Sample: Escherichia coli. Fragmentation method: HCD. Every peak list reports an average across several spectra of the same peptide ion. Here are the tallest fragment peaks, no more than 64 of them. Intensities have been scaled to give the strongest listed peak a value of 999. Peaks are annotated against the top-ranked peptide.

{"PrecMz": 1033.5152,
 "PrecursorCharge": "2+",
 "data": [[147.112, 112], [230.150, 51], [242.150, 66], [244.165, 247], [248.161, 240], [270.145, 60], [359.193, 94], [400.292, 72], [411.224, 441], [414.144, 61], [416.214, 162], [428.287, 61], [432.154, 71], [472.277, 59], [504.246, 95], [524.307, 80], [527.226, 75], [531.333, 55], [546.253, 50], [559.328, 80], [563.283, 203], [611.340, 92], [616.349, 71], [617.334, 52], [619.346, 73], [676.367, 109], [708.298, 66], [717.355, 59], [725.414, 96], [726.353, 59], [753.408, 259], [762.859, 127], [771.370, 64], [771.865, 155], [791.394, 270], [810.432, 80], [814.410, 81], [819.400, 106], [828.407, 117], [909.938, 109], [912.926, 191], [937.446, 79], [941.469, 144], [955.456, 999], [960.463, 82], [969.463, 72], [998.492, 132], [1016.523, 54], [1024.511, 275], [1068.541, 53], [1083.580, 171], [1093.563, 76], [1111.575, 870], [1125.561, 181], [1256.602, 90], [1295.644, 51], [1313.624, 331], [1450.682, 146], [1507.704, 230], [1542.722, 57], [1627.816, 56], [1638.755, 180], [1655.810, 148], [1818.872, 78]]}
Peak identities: y1+ at 147.112, y2+ at 248.161, y3+ at 411.224, y4+ at 524.307, y5+ at 611.340, y6+ at 771.370, y8+ at 955.456, y9+ at 1068.541, y10+ at 1125.561, y10++ at 563.283, y11+ at 1256.602, y12+ at 1313.624, y13+ at 1450.682, y14+ at 1507.704, y15+ at 1638.755, y17++ at 912.926, y18++ at 969.463, b4+ at 428.287, b5+ at 559.328, b6+ at 616.349, b7+ at 753.408, b8+ at 810.432, b9+ at 941.469, b10+ at 998.492, b11+ at 1111.575, b15+ at 1542.722, b15++ at 771.865, b16+ at 1655.810, b16++ at 828.407, b17+ at 1818.872, b17++ at 909.938, b18++ at 960.463, y2-H2O+ at 230.150, y8-H2O+ at 937.446, b11-H2O+ at 1093.563, b15-H2O++ at 762.859, b16-H2O++ at 819.400, a4+ at 400.292, a5+ at 531.333, a7+ at 725.414, a11+ at 1083.580, a16+ at 1627.816, precursor-H2O++ at 1024.511, internal PSC[+57.0215]S at 432.154, internal PSC[+57.0215]SIY at 708.298
Plausible peptides:
#1 KISVMGHGMGIPSC[+57.0215]SIYTK (99%)
Mods: carbamidomethylation on C14 | Cleavages seen: 16 of 18